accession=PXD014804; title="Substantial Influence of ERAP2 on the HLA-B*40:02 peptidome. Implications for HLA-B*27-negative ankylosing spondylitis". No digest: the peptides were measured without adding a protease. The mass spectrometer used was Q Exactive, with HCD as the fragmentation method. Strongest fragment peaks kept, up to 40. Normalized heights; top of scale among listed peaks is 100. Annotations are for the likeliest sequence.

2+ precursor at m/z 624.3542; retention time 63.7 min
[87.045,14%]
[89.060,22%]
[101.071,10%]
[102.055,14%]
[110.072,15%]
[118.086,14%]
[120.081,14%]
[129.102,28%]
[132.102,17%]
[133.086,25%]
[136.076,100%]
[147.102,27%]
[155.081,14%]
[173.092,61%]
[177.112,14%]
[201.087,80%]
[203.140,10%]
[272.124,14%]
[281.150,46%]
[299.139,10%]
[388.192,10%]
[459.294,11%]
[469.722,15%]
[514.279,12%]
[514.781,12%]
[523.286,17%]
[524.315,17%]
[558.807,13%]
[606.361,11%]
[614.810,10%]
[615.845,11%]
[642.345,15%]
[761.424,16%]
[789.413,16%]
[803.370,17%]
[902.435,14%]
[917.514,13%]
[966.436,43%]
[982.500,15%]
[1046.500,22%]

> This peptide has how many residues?
11 residues.

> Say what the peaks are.
132.102: y1, 203.140: y2, 459.294: y4, 606.361: y5, 524.315: y9^2+, 201.087: b2, 272.124: b3, 642.345: b6, 789.413: b7, 917.514: b8, 523.286: b9^2+, 558.807: b10^2+, 514.279: b9-18^2+, 514.781: b9-17^2+, 173.092: a2, 761.424: a7, 615.845: precursor-17^2+, 101.071: imm Q, 102.055: imm E, 120.081: imm F

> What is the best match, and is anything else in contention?
AEAEKLFKQAL
Estimated confidence: 0.99
Other possibilities: none

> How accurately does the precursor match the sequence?
The computed m/z is 624.3533; the error is therefore +1.4 ppm.